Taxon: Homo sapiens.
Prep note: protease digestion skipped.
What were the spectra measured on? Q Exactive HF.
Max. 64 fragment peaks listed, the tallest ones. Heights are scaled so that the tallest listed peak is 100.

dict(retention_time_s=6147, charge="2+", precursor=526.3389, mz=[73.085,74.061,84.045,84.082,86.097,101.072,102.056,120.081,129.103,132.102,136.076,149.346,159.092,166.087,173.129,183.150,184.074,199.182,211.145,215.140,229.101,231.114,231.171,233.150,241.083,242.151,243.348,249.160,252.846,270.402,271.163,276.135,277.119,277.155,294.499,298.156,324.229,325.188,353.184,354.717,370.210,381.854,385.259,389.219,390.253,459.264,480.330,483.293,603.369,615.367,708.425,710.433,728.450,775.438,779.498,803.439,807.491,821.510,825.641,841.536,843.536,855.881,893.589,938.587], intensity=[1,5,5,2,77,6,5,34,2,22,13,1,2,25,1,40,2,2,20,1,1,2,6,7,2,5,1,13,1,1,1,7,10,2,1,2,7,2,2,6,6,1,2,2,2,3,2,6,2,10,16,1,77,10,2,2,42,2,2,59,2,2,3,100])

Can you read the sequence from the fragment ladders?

A precursor at m/z 526.3389 with charge 2+ means a neutral mass of 1050.663 Da.

From the C-terminus, the y series, with water plus one proton (19.018) as its origin:
y1 132.102: +113.084 = L/I
y2 231.171: +99.069 = V
y4 459.264: +228.093 = a gap, perhaps D + L/I, or E + V, or M + P, or N + N
y5 615.367: +156.103 = R
y6 728.450: +113.083 = L/I
y7 841.536: +113.086 = L/I
y8 938.587: +97.051 = P
From the last y ion to the intact peptide (MH+): 113.08 = L/I

The b ions, taken from the N-terminus, build up from a proton (1.007):
b2 211.145: +210.138 = a gap, perhaps L/I + P
b3 324.229: +113.084 = L/I
b(n) 821.510: +497.281 = an unresolved gap
Subtracting water and the last b ion from MH+: 212.15 = a gap, perhaps L/I + V

Sequence with mass gaps: LPLLR<gap 228.093>VL. Mass does not tell L from I, so L stands for either.

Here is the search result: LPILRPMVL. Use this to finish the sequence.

228.093 = PM (calculated 228.093)
Total: 1050.662 Da calculated, 1050.663 Da from the precursor.

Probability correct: 99%
Labelled peaks: L/I immonium (86.097) | y1 (132.102) | a2 (183.150) | b2 (211.145) | internal PM (229.101) | y2 (231.171) | b3 (324.229) | y4 (459.264) | internal PILR (480.330) | y5 (615.367) | internal PILRPM (708.425) | y6 (728.450) | b7 (821.510) | y7 (841.536) | y8 (938.587)